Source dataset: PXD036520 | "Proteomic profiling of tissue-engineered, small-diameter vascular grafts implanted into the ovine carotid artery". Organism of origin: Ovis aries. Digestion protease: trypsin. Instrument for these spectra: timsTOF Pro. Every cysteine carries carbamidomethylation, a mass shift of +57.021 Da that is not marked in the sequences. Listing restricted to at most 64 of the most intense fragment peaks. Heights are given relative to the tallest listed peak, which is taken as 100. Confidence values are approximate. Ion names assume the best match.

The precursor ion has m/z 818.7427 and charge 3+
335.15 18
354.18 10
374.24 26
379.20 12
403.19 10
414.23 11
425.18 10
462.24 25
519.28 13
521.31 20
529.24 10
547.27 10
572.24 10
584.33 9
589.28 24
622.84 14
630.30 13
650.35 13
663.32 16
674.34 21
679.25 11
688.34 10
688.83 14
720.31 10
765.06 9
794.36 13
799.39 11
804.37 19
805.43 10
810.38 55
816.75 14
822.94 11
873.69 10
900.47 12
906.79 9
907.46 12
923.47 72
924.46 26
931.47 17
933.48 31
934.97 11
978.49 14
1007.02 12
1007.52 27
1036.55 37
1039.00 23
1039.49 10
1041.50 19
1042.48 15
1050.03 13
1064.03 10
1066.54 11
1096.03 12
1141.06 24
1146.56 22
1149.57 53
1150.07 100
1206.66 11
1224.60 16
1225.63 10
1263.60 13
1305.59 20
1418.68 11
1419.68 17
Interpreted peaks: y3 (374.24) | internal DGLK (414.23) | b4-NH3 (425.18) | y7²⁺ (462.24) | y4 (521.31) | b5-NH3 (572.24) | b5 (589.28) | y5 (650.35) | b6 (720.31) | y6 (810.38) | y7 (923.47) | y16²⁺ (933.48) | y17²⁺ (1007.02) | y17²⁺ M+1 (1007.52) | y8 (1036.55) | y18²⁺ (1064.03) | y20-NH3²⁺ (1141.06) | y20²⁺ (1149.57) | y20²⁺ M+1 (1150.07) | y10 (1206.66) | b12 (1305.59) | b13 (1418.68) | b13 M+1 (1419.68)
Plausible peptides:
  (carb)-IGNNFMDGLKDGIILCEFINK (weak)
Observed mass: 2453.206 Da